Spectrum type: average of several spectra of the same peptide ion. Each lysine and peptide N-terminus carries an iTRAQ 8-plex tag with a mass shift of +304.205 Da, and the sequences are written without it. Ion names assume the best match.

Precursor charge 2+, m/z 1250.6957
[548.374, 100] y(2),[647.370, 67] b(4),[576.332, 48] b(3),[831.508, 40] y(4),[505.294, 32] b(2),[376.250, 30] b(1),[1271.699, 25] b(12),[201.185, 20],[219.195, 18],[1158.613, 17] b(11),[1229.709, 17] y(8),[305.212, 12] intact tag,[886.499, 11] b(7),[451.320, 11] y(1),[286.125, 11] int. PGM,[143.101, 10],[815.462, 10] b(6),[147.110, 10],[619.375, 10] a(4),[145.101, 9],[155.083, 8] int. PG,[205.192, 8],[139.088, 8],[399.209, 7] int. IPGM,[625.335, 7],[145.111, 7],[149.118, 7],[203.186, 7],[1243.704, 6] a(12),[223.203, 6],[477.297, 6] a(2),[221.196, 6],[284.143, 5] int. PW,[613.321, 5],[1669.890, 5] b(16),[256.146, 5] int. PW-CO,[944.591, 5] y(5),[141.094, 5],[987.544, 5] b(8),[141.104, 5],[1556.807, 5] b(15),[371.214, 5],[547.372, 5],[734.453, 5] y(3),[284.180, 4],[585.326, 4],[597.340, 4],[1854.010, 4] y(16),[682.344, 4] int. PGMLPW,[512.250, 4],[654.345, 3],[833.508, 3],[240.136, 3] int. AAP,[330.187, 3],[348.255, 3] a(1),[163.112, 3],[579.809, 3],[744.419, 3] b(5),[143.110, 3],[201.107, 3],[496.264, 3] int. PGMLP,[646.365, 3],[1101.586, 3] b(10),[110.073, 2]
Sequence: AEAAPAATGGGIPGMLPWPK (confidence 99%)
PTMs: only the fixed ones | Formula: C100[13C]14H182N28[15N]2O30S | Theoretical neutral mass: 2499.3769 Da | Cleavages seen: 16 of 19 | Order not fixed by the main ion series: P13-M15

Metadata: Source organism: Escherichia coli. Precursor fragmentation: HCD.